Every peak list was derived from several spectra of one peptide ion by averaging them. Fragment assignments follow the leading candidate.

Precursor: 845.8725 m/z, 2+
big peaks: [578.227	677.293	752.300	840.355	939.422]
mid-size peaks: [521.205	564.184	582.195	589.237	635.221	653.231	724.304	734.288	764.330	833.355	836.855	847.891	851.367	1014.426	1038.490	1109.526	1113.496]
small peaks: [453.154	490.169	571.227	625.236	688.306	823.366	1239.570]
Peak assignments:
mz,ion
521.205,y4
578.227,y5 +G
677.293,y6 +V
840.355,y7 +Y
939.422,y8 +V
1038.490,y9 +V
1109.526,y10 +A
764.330,y14^2
453.154,b4
582.195,b5 +E
653.231,b6 +A
752.300,b7 +V
851.367,b8 +V
1014.426,b9 +Y
1113.496,b10 +V
564.184,b5-18
635.221,b6-18
734.288,b7-18
833.355,b8-18
625.236,a6
724.304,a7
823.366,a8
836.855,parent-18^2
Assignment: YSN(+0.98)SEAVVYVGC(+57.02)GER
Match confidence: confident, 99%
Other possibilities: -
Bond coverage: 9 of 14; Protein: V-type proton ATPase catalytic subunit A (P49087); Species: Zea mays

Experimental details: The sample material stems from Zea mays. The method of fragmentation was CID.